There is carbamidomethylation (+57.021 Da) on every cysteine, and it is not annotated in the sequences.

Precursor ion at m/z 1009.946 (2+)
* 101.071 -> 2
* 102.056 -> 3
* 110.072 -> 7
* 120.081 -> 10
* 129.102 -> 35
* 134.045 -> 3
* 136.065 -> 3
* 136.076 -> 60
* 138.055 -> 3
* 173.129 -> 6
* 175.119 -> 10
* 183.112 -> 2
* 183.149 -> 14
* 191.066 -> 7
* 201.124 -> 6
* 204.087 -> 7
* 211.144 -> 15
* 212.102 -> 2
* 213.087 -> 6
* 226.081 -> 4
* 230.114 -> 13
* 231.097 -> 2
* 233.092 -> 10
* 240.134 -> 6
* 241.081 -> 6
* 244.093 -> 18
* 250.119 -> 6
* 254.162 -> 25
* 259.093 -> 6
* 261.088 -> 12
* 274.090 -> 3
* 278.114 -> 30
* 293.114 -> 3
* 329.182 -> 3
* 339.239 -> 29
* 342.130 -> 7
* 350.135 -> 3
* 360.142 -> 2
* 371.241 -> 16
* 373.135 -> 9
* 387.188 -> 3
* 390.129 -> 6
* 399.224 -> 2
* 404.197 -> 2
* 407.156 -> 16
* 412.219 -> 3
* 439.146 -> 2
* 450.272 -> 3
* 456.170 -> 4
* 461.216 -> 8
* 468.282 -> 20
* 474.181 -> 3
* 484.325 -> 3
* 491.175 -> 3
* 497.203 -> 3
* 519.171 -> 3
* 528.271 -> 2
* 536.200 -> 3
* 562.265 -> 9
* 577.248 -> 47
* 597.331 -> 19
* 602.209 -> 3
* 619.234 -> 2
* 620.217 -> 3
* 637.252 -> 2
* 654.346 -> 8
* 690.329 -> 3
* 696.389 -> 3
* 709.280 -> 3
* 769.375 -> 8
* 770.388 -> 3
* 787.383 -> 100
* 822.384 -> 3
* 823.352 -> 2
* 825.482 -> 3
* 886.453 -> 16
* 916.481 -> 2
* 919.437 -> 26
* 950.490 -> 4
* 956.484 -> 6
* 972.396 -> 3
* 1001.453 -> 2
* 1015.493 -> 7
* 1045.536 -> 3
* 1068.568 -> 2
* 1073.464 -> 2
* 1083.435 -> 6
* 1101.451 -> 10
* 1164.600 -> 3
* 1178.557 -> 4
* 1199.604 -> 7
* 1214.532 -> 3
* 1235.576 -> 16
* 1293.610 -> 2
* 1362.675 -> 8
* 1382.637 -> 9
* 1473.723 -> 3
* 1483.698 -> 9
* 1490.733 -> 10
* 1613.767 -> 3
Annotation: y1 at 134.05; y2 at 191.07; y5 at 577.25; y6 at 690.33; y7 at 787.38; y8 at 886.45; y9 at 1015.49; y10 at 1178.56; y11 at 1235.58; y12 at 1382.64; y13 at 1483.70; b2 at 278.11; b3 at 407.16; b4 at 536.20; b5 at 637.25; y7-18 at 769.38; b2-17 at 261.09; b3-17 at 390.13; b4-17 at 519.17; b5-18 at 619.23; b5-17 at 620.22; a2 at 250.12; internal PI-28 at 183.15; internal PI at 211.14; internal ET-18 at 213.09; internal NE-18 at 226.08; internal ET at 231.10; internal EE-18 at 241.08; internal NE at 244.09; internal EE at 259.09; internal YE at 293.11; internal PIK at 339.24; internal EET-18 at 342.13; internal GYE at 350.14; internal EET at 360.14; internal NEE at 373.14; internal KEE at 387.19; internal PIKE at 468.28; internal NEET at 474.18; internal FGYE at 497.20; internal PIKEEG at 654.35; E immonium at 102.06; F immonium at 120.08; Y immonium at 136.08
Peptide: YNEETFGYEVPIKEEGD 99%
Mods: none; Cleavages seen: 13 of 16; Observed mass: 2017.877 Da; Order not shown by the fragments: Y1-N2, K13-E15

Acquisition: Organism of origin: Homo sapiens. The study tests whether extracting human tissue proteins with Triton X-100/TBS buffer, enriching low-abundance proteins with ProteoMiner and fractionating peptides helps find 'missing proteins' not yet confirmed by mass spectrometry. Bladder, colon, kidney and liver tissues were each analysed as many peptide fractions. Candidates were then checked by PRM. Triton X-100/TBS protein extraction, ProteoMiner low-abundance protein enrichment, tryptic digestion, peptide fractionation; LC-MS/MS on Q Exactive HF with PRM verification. The sample: material: liver tissue; method: LC-MS/MS, Q Exactive HF. Precursor fragmentation: HCD.